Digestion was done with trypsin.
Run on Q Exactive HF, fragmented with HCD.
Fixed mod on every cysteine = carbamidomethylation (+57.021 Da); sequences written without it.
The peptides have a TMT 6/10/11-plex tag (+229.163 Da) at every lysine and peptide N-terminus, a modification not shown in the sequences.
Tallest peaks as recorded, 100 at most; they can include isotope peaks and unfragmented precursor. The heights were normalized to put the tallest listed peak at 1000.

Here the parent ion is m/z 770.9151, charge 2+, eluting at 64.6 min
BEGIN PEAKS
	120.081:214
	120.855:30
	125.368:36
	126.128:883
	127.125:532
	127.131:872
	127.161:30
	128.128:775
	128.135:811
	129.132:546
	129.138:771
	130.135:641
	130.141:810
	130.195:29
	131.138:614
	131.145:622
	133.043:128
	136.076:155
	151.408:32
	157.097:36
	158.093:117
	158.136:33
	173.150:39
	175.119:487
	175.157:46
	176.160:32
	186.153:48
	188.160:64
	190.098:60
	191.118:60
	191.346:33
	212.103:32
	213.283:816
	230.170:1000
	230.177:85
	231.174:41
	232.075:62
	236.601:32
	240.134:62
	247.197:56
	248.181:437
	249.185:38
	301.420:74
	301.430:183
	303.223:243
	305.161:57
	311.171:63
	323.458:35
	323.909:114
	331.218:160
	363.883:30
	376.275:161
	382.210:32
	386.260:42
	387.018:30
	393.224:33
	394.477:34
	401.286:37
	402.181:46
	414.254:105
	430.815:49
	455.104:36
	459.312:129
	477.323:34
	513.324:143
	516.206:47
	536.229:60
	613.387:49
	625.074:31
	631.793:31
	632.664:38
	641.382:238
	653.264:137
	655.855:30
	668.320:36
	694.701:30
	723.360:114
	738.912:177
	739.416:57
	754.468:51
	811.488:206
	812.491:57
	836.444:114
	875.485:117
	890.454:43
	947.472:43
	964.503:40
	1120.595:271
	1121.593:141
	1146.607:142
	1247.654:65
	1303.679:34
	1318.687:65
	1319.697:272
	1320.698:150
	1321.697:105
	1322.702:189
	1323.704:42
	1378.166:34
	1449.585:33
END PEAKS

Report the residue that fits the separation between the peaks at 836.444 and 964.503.
Peak-to-peak difference 128.059; matches glutamine (Q), residue mass 128.059.

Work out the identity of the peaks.
230.170 = cleaved tag, 126.128 = tag reporter, 127.131 = tag reporter, 128.135 = tag reporter, 130.141 = tag reporter, 128.128 = tag reporter, 129.138 = tag reporter, 130.135 = tag reporter, 131.145 = tag reporter, 131.138 = tag reporter, 129.132 = tag reporter, 127.125 = tag reporter, 175.119 = y1, 303.223 = a1, 641.382 = b4-CH4SO, 120.081 = F immonium, 811.488 = b6-CH4SO, 738.912 = parent-CH4SO++, 331.218 = b1, 513.324 = b3-CH4SO, 1146.607 = y10-CH4SO, 133.043 = C(cam) immonium, 875.485 = b6, 158.093 = y1-NH3, 723.360 = y6, 836.444 = y7, 414.254 = b2-CH4SO, 536.229 = y4-NH3, 305.161 = y2-NH3, 812.491 = b6-CH4SO 13C, 739.416 = parent-CH4SO++ 13C, 754.468 = b5-CH4SO, 947.472 = y8-NH3, 231.174 = cleaved tag 13C, 964.503 = y8, 393.224 = y3

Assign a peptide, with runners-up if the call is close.
TM(ox)VQLGICAFR (prob. 0.99)

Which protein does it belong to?
Eukaryotic translation initiation factor 3 subunit C (Eif3c, Q8R1B4), residues 610 to 620.

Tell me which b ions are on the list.
b1 and b6.

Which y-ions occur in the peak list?
y1, y3, y6, y7 and y8.

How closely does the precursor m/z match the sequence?
The mass error is +3.4 ppm, as the calculated m/z is 770.9125.